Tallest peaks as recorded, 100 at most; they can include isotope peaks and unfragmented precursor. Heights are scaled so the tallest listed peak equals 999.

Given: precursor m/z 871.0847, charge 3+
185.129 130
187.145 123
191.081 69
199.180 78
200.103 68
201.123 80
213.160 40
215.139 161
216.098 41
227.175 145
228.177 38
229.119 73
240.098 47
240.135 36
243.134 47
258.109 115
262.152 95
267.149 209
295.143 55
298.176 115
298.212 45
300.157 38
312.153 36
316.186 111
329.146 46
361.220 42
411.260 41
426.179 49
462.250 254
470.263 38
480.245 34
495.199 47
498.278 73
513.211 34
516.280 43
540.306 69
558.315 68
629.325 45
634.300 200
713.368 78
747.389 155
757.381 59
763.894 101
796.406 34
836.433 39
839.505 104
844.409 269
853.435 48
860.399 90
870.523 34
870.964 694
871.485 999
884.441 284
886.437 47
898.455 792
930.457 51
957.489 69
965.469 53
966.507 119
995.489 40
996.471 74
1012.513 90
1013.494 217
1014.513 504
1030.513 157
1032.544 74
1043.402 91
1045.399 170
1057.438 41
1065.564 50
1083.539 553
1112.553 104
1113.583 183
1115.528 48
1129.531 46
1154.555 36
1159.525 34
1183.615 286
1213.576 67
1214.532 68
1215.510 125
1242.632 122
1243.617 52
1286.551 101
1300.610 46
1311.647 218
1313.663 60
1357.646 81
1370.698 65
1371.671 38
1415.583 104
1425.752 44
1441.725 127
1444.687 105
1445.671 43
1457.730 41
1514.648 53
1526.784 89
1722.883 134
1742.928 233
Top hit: FFGNM(+15.99)TQSQIAQEVGISQMHVSR
Assignment confidence: 99%
Next best: none in contention
Matched intensity: 16%
Cleavages seen: 14 of 22
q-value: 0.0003
Protein match: RNA polymerase sigma factor SigF (sigF3, A0ABY3Z0P2)
Protein positions: 281-303
Taxon: Streptomyces rimosus
Stretches of unproven order: G3-Q9, S22-R23
Interpreted peaks:
| m/z | ion |
|---|---|
| 1014.513 | y9 |
| 844.409 | y7 |
| 267.149 | a2 |
| 1113.583 | y10 |
| 1441.725 | y13 |
| 1242.632 | y11 |
| 262.152 | y2 |
| 498.278 | y4 |
| 957.489 | y8 |
| 1370.698 | y12 |
| 757.381 | y6 |
| 295.143 | b2 |
| 629.325 | y5 |
| 361.220 | y3 |
| 1057.438 | b9 |

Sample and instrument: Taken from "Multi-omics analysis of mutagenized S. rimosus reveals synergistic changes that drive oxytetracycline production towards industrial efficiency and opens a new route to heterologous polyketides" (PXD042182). Taxon: Streptomyces rimosus subsp. rimosus. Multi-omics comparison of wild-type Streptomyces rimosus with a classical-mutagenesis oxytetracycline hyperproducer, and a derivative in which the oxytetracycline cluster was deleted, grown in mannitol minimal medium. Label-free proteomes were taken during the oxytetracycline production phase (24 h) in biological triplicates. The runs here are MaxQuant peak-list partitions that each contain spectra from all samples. Recorded for this sample: material: cells. The proteins were cleaved with trypsin. The measurements were made on Q Exactive HF. Fragment peaks have been charge-reduced to 1+ wherever their charge could be determined.